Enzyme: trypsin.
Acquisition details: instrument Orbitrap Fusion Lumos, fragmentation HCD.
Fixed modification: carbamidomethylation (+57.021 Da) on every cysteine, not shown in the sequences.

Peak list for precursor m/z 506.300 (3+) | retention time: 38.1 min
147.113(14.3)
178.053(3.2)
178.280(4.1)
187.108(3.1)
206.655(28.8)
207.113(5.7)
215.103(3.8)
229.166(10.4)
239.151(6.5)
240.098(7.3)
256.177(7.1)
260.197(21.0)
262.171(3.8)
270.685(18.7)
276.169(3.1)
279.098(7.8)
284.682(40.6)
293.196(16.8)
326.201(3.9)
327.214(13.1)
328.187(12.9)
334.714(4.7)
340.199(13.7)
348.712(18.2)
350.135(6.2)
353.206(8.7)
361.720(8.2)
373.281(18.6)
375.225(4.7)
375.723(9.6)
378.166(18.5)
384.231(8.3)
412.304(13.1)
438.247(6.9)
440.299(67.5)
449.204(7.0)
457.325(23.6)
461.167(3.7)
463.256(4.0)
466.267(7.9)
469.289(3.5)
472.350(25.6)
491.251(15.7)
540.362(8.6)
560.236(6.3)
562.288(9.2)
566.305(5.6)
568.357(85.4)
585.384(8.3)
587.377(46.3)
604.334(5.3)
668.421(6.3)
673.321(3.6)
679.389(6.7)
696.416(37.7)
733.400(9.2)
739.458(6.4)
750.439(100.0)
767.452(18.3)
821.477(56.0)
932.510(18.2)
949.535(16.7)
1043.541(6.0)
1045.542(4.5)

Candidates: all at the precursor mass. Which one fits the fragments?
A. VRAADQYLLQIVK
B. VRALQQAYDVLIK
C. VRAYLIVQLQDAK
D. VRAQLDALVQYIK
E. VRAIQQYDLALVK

B: VRALQQAYDVLIK.

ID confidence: 99%
Explained peaks: 147.113 y1 | 187.108 int(DV-CO) | 215.103 int(DV) | 239.151 b2-NH3 | 256.177 b2 | 260.197 y2 | 276.169 b5-NH3++ | 279.098 int(YD) | 284.682 b5++ | 327.214 b3 | 328.187 int(DVL) | 340.199 b6-NH3++ | 348.712 b6++ | 350.135 int(AYD) | 373.281 y3 | 375.225 b7-H2O++ | 375.723 y6++ | 378.166 int(YDV) | 384.231 b7++ | 412.304 a4 | 440.299 b4 | 449.204 int(AYDV) | 466.267 y8-H2O++ | 469.289 int(RALQ) | 472.350 y4 | 491.251 int(YDVL) | 540.362 a5 | 568.357 b5 | 587.377 y5 | 668.421 a6 | 679.389 b6-NH3 | 696.416 b6 | 739.458 a7 | 750.439 y6 | 767.452 b7 | 821.477 y7 | 932.510 y8-NH3 | 949.535 y8 | 1045.542 b9